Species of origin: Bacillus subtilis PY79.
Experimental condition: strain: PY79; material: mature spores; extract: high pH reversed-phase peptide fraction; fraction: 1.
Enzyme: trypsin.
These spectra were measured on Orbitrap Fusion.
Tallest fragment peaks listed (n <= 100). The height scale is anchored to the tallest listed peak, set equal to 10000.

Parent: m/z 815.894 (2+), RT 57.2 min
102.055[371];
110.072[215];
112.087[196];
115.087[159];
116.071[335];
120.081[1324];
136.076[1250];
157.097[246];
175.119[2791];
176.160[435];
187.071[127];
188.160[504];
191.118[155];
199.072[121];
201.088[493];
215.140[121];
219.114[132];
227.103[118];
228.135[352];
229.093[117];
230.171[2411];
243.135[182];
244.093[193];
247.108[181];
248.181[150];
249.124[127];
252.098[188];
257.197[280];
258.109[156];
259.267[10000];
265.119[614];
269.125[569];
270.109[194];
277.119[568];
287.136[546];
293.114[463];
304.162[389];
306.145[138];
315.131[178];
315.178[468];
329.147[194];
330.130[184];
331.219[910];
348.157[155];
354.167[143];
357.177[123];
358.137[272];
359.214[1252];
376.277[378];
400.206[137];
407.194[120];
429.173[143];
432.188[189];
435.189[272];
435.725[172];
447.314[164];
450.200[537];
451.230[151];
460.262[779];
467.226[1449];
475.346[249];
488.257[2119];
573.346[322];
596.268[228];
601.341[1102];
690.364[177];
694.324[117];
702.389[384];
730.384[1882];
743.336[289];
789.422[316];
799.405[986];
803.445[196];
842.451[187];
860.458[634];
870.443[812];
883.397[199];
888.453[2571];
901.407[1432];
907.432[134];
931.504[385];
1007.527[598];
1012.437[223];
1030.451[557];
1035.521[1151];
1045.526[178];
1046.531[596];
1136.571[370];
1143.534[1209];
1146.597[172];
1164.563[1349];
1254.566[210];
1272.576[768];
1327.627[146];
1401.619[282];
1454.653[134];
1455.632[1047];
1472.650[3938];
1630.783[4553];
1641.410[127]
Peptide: [TMT6plex]-EELESAFEYER, almost certain, 99%
PTMs: a TMT 6/10/11-plex tag on the N-terminus | Formula: C69[13C]4H108N15[15N]O26 | Monoisotopic mass: 1629.7725 Da | Intensity explained: 61% | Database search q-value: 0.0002 | Source protein: Spore coat protein I (cotI, O34656) | Observed mass: 1629.773 Da | Stretches of unproven order: S5-A6
Peak annotations:
ion	m/z
y1	175.119
y2	304.162
y3	467.226
y4	596.268
y5	743.336
y7	901.407
y8	1030.451
y9	1143.534
y10	1272.576
b1	359.214
b2	488.257
b3	601.341
b4	730.384
b6	888.453
b7	1035.521
b8	1164.563
b9	1327.627
y2-NH3	287.136
y3-NH3	450.200
y7-H2O	883.397
y8-H2O	1012.437
y10-H2O	1254.566
b5-H2O	799.405
b6-H2O	870.443
a1	331.219
a2	460.262
a3	573.346
a4	702.389
a6	860.458
a7	1007.527
a8	1136.571
precursor	1630.783
int. AF-CO	191.118
int. EL-CO	215.140
int. AF	219.114
int. EL	243.135
int. FE-CO	249.124
int. EY-CO	265.119
int. FE	277.119
int. EY	293.114
int. SAF	306.145
int. AFE	348.157
int. ESAF	435.189
immonium E	102.055
immonium R-NH3	112.087
immonium F	120.081
immonium Y	136.076
whole tag	230.171